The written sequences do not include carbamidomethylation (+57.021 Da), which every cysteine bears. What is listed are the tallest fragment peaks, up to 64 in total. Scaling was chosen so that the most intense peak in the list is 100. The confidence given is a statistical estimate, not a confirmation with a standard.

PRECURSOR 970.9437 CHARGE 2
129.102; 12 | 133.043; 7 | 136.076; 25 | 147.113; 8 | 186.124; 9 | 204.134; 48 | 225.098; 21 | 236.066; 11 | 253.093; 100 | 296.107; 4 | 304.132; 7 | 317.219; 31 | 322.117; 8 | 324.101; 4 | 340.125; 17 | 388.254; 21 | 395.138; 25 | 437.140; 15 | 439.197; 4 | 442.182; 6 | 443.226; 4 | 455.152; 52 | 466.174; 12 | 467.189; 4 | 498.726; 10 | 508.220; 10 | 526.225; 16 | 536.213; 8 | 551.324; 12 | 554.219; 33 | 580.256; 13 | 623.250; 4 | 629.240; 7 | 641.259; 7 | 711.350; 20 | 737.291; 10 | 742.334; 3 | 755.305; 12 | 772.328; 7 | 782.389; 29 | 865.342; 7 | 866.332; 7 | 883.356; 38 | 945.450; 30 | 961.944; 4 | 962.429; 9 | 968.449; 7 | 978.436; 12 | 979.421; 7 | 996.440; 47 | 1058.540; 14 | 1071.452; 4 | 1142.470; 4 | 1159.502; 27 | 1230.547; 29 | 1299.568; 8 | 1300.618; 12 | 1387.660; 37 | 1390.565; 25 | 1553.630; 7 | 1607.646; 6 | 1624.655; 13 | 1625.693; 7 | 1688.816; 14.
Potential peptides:
1) DHSDVSNQLYACYAIGK (confidence 0.99)
Modifications: only the fixed ones
Mass error: -0.3 ppm
Share of listed intensity explained: 94%
Order not fixed by the main ion series: D1-H2
Annotated peaks: y1-H2O 129.102, immonium C(cam) 133.043, immonium Y 136.076, y1 147.113, y2-H2O 186.124, y2 204.134, a2 225.098, b2 253.093, CY-CO internal 296.107, y3 317.219, b3-H2O 322.117, CY internal 324.101, b3 340.125, y4 388.254, YAC internal 395.138, b4-H2O 437.140, HSDV internal 439.197, b8++ 442.182, SNQL internal 443.226, b4 455.152, ACYA internal 466.174, b9++ 498.726, LYAC internal 508.220, a5 526.225, b5-H2O 536.213, y5 551.324, b5 554.219, b10++ 580.256, b6-H2O 623.250, b6 641.259, y6 711.350, b7-H2O 737.291, b7 755.305, y7 782.389, b8-H2O 865.342, b8-NH3 866.332, b8 883.356, y8 945.450, parent-H2O++ 961.944, parent-NH3++ 962.429, a9 968.449, b9-H2O 978.436, b9-NH3 979.421, b9 996.440, y9 1058.540, b10-NH3 1142.470, b10 1159.502, b11 1230.547, y11 1300.618, y12 1387.660, b12 1390.565, b13 1553.630, b14-NH3 1607.646, b14 1624.655, y15 1688.816

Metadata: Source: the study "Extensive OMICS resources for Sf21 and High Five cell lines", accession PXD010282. The study's record names Spodoptera frugiperda and Trichoplusia ni. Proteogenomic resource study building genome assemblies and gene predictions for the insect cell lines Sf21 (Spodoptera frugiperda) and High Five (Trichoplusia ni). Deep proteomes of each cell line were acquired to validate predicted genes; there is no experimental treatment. Experimental condition: strain: High Five; material: cells; extract: tryptic peptides, high pH reversed-phase prefractionated; method: MaxQuant Andromeda peak list, HCD FTMS. Protein cleavage by trypsin. Fragment m/z values are singly charged equivalents where a charge could be assigned, and as recorded otherwise.